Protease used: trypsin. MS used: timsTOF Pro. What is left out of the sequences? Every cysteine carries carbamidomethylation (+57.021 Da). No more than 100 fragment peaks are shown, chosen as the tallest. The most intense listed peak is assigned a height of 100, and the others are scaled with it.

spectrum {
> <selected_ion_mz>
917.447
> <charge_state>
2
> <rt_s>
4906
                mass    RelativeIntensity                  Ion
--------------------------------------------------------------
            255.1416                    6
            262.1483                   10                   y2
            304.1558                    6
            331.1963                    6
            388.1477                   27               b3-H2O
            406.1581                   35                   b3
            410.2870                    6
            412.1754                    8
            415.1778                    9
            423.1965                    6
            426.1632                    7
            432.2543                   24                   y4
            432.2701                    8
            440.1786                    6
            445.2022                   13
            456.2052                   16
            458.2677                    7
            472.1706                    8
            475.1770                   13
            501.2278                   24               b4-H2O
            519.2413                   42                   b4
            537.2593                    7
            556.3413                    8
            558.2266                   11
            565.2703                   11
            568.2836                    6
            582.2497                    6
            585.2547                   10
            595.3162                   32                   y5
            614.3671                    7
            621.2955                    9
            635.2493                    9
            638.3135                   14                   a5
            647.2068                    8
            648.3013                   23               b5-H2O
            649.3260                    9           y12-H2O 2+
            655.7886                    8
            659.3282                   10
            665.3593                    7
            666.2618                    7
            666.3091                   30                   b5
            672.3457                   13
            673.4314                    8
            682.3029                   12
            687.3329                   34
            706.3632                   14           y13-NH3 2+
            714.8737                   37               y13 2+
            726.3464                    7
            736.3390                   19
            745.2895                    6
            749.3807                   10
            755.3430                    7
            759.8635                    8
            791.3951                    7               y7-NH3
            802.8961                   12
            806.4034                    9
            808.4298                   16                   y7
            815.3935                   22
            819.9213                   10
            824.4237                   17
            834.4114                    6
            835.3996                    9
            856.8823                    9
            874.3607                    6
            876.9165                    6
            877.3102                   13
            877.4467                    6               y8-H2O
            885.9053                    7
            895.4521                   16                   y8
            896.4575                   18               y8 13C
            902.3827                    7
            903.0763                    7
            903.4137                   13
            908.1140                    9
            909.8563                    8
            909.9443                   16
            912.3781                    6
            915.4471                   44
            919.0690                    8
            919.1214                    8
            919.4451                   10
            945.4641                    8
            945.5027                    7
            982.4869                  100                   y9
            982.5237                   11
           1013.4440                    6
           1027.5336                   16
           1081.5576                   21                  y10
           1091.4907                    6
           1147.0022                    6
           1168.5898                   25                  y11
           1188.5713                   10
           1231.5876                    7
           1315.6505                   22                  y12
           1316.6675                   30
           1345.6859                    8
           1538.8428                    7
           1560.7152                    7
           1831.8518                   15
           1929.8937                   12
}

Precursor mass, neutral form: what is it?
1832.879 Da, where the mass equals 2 times (m/z − 1.00728).

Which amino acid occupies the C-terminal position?
R, arginine.

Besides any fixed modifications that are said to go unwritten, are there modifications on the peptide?
No.

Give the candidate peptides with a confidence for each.
EFELFSVSSNVYAVSR (confidence 99%)

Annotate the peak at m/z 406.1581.
The annotation at m/z 406.1581 is b3, which stands for the first 3 residues (EFE), charge 1+.

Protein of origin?
Vitellogenin 3, phosvitinless (vtg3, A0A8D0AVN1, Sander lucioperca), residues 901 to 916.

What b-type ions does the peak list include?
b3, b4 and b5.